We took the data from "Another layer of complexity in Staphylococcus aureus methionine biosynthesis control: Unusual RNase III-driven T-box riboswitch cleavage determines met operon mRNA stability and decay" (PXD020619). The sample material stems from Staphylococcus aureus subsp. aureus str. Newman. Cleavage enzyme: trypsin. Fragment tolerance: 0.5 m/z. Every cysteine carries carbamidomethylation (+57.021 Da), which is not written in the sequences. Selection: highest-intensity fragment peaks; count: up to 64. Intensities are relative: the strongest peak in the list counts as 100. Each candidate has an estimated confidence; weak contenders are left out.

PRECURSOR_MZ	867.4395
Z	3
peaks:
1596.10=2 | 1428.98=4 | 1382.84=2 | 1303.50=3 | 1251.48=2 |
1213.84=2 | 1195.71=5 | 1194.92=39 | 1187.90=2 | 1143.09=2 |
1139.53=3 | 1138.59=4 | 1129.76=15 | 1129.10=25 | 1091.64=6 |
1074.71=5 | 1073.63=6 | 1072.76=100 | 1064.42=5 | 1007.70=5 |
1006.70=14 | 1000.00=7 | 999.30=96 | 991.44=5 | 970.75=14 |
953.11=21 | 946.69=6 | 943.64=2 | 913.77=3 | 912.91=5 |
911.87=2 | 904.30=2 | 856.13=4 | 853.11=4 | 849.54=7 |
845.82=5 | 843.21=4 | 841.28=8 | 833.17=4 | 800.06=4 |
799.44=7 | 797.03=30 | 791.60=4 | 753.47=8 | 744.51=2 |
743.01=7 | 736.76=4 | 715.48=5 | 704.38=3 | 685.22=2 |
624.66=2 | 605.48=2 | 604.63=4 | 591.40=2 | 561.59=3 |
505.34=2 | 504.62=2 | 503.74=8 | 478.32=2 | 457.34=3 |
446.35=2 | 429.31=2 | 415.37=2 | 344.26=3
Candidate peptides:
1. LVMLFGDNLLDFTDPK[+8.0142]EATAESR[+10.0083]: 99%
Mods: a heavy SILAC label on K16 and a heavy SILAC label on R23; Formula: C102[13C]12H180N22[15N]6O38S; Theoretical neutral mass: 2599.2959 Da; Error: +0.3 ppm; Intensity explained: 64%; From protein: 5'-nucleotidase, lipoprotein e(P4) family protein (NWMN_0249, A0A0H3K5Z1); Taxon: Staphylococcus aureus; Observed mass: 2599.297 Da; Order not shown by the fragments: L1-V2, D11-D14, P15-R23
Fragment ions: y9 = 1006.70, y9++ = 503.74, y13++ = 743.01, y14++ = 799.44, y15++ = 856.13, y16++ = 912.91, y17++ = 970.75, y18++ = 999.30, y19++ = 1072.76, y20++ = 1129.10, y21++ = 1194.92, y21+++ = 797.03, b3 = 344.26, b4 = 457.34, y9 iso1 = 1007.70